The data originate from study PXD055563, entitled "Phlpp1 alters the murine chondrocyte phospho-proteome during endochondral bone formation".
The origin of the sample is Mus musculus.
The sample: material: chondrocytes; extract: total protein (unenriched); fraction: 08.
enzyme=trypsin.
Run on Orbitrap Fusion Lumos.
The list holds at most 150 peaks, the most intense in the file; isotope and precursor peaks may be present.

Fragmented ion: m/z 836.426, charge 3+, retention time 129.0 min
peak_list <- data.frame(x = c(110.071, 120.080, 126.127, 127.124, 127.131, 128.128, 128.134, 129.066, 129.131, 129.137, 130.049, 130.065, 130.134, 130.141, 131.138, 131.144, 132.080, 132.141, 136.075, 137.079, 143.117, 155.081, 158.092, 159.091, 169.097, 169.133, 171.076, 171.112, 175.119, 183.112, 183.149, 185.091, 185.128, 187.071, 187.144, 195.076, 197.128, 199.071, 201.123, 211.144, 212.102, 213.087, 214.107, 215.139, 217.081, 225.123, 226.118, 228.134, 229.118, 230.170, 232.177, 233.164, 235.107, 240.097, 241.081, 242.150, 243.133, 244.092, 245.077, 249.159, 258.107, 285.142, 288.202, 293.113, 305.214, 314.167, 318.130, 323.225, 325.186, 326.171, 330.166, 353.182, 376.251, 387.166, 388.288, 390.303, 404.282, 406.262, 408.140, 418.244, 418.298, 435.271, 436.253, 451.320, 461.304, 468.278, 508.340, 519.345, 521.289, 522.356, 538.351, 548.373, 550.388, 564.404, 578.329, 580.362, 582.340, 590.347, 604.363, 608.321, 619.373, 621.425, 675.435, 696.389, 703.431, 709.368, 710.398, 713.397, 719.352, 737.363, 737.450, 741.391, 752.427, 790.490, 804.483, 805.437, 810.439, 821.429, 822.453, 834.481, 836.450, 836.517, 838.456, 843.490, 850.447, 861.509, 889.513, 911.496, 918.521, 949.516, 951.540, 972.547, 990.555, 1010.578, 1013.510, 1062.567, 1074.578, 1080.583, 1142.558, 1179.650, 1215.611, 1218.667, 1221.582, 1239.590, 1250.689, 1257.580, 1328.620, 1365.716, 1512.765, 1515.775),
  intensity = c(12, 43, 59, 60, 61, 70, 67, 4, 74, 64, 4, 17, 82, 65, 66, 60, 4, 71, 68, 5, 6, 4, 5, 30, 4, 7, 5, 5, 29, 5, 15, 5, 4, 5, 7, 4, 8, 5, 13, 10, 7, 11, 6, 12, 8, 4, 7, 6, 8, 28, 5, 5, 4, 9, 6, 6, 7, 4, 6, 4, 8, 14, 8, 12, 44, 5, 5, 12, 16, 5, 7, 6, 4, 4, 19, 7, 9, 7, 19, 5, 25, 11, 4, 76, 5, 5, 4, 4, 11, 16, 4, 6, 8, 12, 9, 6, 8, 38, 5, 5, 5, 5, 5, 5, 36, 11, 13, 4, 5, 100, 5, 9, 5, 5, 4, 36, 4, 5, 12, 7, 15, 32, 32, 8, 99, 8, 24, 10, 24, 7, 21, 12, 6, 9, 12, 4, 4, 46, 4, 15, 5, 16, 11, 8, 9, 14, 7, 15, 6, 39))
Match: (tmtpro)-TDSEIYEDAVELQQFFIR
Match confidence: near certain
Formula: C107[13C]7H172N24[15N]2O37 | Intensity explained: 58% | Cleavages seen: 17 of 17 | Protein: Protein polybromo-1 (Pbrm1, Q8BSQ9) | Measured neutral mass: 2506.256 Da
Fragment matches: 120.080 imm. F, 126.127 tag reporter, 127.124 tag reporter, 127.131 tag reporter, 128.128 tag reporter, 128.134 tag reporter, 129.131 tag reporter, 129.137 tag reporter, 130.134 tag reporter, 130.141 tag reporter, 131.138 tag reporter, 131.144 tag reporter, 132.141 tag reporter, 136.075 imm. Y, 137.079 imm. Y isotope, 158.092 y(1)-NH3, 175.119 y(1), 288.202 y(2), 305.214 cleaved tag, 330.166 SEI internal, 406.262 b(1), 408.140 YED internal, 418.244 y(3)-NH3, 435.271 y(3), 521.289 b(2), 582.340 y(4), 608.321 b(3), 709.368 a(4), 710.398 y(5), 719.352 b(4)-H2O, 737.363 b(4), 821.429 y(6)-NH3, 822.453 a(5), 838.456 y(6), 850.447 b(5), 951.540 y(7), 1013.510 b(6), 1062.567 y(8)-H2O, 1080.583 y(8), 1142.558 b(7), 1179.650 y(9), 1250.689 y(10), 1257.580 b(8), 1328.620 b(9), 1365.716 y(11)